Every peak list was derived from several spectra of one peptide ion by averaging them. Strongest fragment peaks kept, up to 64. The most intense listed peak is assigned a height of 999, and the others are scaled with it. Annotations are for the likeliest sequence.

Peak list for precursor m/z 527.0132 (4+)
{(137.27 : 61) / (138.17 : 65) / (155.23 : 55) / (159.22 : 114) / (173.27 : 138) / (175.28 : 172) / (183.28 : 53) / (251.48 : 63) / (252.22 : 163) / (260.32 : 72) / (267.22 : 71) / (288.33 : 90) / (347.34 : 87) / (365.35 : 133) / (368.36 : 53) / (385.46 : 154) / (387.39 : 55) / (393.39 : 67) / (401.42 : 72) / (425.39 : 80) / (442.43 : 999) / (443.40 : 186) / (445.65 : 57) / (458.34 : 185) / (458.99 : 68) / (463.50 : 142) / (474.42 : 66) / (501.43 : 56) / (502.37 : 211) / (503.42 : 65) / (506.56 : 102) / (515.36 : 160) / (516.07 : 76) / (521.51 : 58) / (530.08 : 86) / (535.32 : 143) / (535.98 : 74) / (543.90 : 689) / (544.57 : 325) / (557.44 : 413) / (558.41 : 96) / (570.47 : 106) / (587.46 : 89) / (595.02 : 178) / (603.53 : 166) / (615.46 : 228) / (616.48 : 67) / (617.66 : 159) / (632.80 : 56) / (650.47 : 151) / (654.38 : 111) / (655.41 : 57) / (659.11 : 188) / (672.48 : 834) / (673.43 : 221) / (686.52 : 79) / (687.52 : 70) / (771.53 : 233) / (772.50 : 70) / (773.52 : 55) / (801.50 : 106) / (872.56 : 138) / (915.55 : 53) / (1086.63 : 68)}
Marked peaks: 175.28 (y1), 288.33 (y2), 385.46 (y3), 442.43 (y4), 557.44 (y5), 672.48 (y6), 771.53 (y7), 872.56 (y8), 252.22 (b2), 365.35 (b3), 183.28 (b3^2+), 502.37 (b4), 615.46 (b5), 801.50 (b6), 401.42 (b6^2+), 915.55 (b7), 458.34 (b7^2+), 515.36 (b8^2+), 1086.63 (b9), 543.90 (b9^2+), 617.66 (b10^2+), 368.36 (y3-17), 425.39 (y4-17), 654.38 (y6-18), 501.43 (y9-18^2+), 530.08 (y10-18^2+), 347.34 (b3-18), 659.11 (b11-18^2+), 474.42 (a4), 159.22 (imm(W)), 443.40 (y4 13C), 503.42 (b4 13C), 558.41 (y5 13C), 616.48 (b5 13C), 673.43 (y6 13C), 772.50 (y7 13C)
Match: HNIHLWNNGFTVDDGPLR
Confidence: near certain
Mods: none
Calculated mass: 2104.0239 Da
Bonds covered: 16 of 17

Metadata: Species of origin: Zea mays. The spectra were recorded with HCD fragmentation. Low-resolution MS/MS; allow 0.5 m/z on fragment masses.